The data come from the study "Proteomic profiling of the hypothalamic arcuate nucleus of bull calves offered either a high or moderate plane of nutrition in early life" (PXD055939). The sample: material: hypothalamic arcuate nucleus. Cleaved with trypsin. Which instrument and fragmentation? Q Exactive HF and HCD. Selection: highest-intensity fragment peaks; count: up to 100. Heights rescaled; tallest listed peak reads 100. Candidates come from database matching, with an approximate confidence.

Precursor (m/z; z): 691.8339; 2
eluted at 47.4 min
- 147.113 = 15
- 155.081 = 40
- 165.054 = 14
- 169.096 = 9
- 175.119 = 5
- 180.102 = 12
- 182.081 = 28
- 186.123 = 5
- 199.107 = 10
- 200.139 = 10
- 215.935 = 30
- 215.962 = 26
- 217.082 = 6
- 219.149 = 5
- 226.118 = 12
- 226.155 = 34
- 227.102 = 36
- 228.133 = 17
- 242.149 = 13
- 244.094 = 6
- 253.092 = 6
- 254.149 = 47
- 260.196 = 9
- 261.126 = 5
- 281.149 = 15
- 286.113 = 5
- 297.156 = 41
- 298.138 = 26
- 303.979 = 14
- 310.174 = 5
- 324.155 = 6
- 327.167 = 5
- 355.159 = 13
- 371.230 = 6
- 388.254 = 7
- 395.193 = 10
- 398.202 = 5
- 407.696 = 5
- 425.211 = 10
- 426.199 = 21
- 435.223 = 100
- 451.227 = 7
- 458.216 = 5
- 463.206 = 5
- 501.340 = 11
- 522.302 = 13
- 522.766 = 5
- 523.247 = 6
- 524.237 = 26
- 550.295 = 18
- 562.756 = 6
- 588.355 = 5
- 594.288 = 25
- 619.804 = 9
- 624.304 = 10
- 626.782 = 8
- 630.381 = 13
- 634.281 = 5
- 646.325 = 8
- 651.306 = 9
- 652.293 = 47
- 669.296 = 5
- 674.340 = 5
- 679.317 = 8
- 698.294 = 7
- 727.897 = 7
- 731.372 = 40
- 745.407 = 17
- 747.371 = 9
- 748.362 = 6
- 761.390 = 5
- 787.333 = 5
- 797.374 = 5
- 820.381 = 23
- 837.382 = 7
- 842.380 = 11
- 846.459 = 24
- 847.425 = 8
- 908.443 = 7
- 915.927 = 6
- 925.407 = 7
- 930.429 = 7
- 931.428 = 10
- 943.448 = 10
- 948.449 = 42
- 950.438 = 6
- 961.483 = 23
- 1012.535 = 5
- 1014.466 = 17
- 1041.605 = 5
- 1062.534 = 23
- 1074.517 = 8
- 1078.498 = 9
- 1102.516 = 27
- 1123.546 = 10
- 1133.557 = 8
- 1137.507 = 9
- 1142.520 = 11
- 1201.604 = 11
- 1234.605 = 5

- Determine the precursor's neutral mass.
  1381.653 Da [(m/z − 1.00728) × 2].

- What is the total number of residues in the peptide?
  Number of residues: 14.

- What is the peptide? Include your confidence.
  GAPEPAEPAQPGVY 0.99

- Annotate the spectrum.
  435.223 [y4] | 254.149 [int. PGV] | 652.293 [b7] | 948.449 [b10] | 297.156 [int. PAQ] | 731.372 [y7] | 182.081 [y1] | 1102.516 [b12] | 298.138 [int. APE] | 524.237 [int. PEPAE] | 594.288 [int. PAEPAQ] | 820.381 [b9] | 426.199 [int. EPAQ] | 550.295 [int. PAQPGV] | 281.149 [y2] | 355.159 [b4] | 226.118 [b3] | 395.193 [int. APEP] | 1074.517 [a12] | 451.227 [int. PAQPG] | 930.429 [b10-H2O] | 324.155 [int. PEP] | 523.247 [b6] | 327.167 [a4] | 634.281 [b7-H2O]

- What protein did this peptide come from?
  Vasopressin-neurophysin 2-copeptin (AVP, P01180), residues 153 to 166.

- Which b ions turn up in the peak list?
  b3, b4, b6, b7, b9, b10 and b12.

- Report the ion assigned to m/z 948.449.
  m/z 948.449, ion b10, the first 10 residues (GAPEPAEPAQ), charge 1+.

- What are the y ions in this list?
  y1, y2, y4 and y7.